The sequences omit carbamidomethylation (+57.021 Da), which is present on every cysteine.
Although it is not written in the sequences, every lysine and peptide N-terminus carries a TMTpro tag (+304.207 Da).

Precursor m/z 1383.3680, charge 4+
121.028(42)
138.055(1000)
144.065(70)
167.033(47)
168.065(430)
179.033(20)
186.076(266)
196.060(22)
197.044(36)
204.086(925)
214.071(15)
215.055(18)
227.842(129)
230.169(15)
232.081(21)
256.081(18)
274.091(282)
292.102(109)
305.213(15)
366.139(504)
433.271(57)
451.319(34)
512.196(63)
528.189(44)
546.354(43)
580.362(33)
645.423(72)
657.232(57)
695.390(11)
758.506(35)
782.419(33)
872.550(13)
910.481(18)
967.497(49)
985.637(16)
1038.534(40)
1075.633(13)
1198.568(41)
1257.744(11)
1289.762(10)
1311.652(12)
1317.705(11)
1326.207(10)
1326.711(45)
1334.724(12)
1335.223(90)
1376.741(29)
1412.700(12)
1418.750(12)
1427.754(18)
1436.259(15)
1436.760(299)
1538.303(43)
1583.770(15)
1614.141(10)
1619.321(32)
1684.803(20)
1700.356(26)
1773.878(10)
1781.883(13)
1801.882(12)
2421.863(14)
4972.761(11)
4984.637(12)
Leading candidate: QLVLNLTGNTLCAGGASDEK plus an N-glycan near 2861 Da; its composition is open 90%
Observed mass: 5529.443 Da
Peak identities:
138.06,oxonium HexNAc fragment
144.07,oxonium HexNAc fragment
168.07,oxonium HexNAc-2H2O
186.08,oxonium HexNAc-H2O
204.09,oxonium HexNAc
274.09,oxonium NeuAc-H2O
292.10,oxonium NeuAc
305.21,tag ion
366.14,oxonium HexHexNAc
433.27,b1+
451.32,y1+
528.19,oxonium Hex2HexNAc
546.35,b2+
580.36,y2+
645.42,b3+
657.23,oxonium HexHexNAcNeuAc
695.39,y3+
758.51,b4+
782.42,y4+
872.55,b5+
910.48,y6+
967.50,y7+
985.64,b6+
1038.53,y8+
1198.57,y9+
1257.74,b9+
1311.65,y10+
1335.22,Y0++
1412.70,y11+
1436.76,Y1++
1538.30,Y2++
1583.77,y13+
1619.32,Y3++
1684.80,y14+
1700.36,Y4++

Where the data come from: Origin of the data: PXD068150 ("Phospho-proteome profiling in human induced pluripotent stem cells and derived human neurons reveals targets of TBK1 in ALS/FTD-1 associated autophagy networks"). Origin (species): Homo sapiens. Cell pellets lysed in guanidine HCl, reduced, alkylated, LysC/trypsin digested, TMTpro 18-plex labelled and pooled; TiO2 phosphopeptide enrichment with flow-through kept; high-pH reversed-phase fractionation; Orbitrap LC-MS/MS with HCD MS2. Sample conditions: method: TMTpro 18-plex, Orbitrap HCD MS2. Digest: trypsin. Acquired with HCD fragmentation.